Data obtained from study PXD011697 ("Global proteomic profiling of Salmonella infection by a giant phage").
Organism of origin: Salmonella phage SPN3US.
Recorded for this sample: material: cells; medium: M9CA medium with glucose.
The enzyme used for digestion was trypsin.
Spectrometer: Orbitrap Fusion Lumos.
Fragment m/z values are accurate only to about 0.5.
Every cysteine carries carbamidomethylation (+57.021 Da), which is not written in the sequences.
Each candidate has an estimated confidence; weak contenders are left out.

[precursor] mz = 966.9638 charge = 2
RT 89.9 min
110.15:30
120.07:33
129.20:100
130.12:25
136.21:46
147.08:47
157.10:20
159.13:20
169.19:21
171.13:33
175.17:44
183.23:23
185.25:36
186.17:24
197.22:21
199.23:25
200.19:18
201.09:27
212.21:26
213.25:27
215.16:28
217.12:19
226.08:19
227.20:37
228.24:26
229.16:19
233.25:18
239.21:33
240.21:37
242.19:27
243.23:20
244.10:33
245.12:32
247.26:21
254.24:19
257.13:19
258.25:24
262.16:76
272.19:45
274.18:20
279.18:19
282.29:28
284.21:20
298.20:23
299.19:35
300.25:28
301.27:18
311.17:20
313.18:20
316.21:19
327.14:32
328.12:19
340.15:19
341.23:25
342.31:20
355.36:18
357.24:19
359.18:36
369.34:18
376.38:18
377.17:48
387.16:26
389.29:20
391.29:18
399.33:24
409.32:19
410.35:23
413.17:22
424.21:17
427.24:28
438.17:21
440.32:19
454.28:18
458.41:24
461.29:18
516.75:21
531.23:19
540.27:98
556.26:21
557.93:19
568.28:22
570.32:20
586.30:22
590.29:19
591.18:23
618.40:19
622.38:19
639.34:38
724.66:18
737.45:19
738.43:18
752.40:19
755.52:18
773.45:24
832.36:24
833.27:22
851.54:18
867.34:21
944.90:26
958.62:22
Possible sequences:
#1 KQGIETDFFDLVYDDK 99%
Formula: C88H129N19O30 | Theoretical neutral mass: 1931.9153 Da | Precursor error: -1.2 ppm | Organism: Salmonella phage | Observed mass: 1931.913 Da | Order not shown by the fragments: K1-Q2, G3-I4, T6-F9
Explained peaks: 147.08 y1, 262.16 y2, 377.17 y3, 540.27 y4, 639.34 y5, 752.40 y6, 867.34 y7, 257.13 b2, 427.24 b4, 556.26 b5, 129.20 y1-18, 239.21 b2-18, 240.21 b2-17, 409.32 b4-18, 410.35 b4-17, 399.33 a4, 120.07 Imm-F, 136.21 Imm-Y